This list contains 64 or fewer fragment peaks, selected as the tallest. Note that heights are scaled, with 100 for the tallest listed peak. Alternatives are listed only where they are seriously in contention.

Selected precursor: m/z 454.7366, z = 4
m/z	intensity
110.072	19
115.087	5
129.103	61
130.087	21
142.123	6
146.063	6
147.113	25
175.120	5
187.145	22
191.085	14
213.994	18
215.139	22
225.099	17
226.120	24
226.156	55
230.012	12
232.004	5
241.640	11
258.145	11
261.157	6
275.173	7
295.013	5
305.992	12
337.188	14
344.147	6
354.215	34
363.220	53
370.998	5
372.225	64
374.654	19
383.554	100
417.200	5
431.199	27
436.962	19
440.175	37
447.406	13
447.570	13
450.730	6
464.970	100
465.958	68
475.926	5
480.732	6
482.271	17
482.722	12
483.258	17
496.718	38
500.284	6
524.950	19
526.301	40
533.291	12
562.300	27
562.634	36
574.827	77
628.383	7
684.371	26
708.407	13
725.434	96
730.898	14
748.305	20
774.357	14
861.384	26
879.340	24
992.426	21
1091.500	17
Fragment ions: y1 +K (147.113), y2 +Q (275.173), y3 +P (372.225), y4 +Q (500.284), y5 +K (628.383), y6 +P (725.434), y6²⁺ (363.220), y12²⁺ (730.898), y13³⁺ +H (533.291), y14³⁺ +S (562.300), b7 (879.340), b7²⁺ (440.175), b8 +L (992.426), b8²⁺ (496.718), b9 +V (1091.500), y1-H2O (129.103), y1-NH3 (130.087), y2-NH3 (258.145), y3-H2O (354.215), y4-H2O (482.271), y4-NH3 (483.258), y6-NH3 (708.407), a2 (191.085), immonium H (110.072), y14³⁺ iso1 (562.634)
Top candidate: MSHHQEELVPKQPQK (99%)
Theoretical neutral mass: 1814.9098 Da; Error: +4.1 ppm; Cleavages seen: 11 of 14; Protein match: Solute carrier family 2, facilitated glucose transporter member 12 (SLC2A12, Q8TD20); Position in protein: 577-591; Organism: Homo sapiens; Stretches of unproven order: H4-E7

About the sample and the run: Source species: Homo sapiens. Peptides were fragmented with HCD.